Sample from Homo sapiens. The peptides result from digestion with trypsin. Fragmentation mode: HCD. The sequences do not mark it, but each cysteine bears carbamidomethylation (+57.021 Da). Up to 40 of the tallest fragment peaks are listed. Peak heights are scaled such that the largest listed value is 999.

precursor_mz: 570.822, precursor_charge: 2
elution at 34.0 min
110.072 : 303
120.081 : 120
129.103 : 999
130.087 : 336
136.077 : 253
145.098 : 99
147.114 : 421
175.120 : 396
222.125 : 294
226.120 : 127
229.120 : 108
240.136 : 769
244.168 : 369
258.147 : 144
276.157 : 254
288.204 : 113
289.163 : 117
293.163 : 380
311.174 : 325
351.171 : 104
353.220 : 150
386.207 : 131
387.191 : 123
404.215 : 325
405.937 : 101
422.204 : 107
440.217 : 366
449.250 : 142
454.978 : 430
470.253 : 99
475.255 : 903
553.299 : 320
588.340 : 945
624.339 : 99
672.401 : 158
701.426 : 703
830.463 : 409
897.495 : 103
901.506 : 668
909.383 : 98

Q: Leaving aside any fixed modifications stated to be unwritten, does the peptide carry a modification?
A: Yes, cyclisation to pyroglutamate on the N-terminus.

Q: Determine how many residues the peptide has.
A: A total of 10 residues.

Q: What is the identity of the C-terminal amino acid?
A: Residue: lysine (K).

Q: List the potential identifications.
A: (-17.03)-QKAELLAQEK
Estimated probability: 0.99

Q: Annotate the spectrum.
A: 129.103 y1-H2O; 130.087 y1-NH3; 147.114 y1; 222.125 b2-H2O; 240.136 b2; 258.147 y2-H2O; 276.157 y2; 293.163 b3-H2O; 311.174 b3; 386.207 y3-H2O; 387.191 y3-NH3; 404.215 y3; 422.204 b4-H2O; 440.217 b4; 475.255 y4; 553.299 b5; 588.340 y5; 701.426 y6; 830.463 y7; 901.506 y8

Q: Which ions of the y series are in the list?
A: y1, y2, y3, y4, y5, y6, y7 and y8.

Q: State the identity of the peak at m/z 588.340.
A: It is y5 at m/z 588.340: the last 5 residues (LAQEK), charge 1+.

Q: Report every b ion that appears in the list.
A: b2, b3, b4 and b5.

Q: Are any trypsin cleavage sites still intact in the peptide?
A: 1 missed, following K2.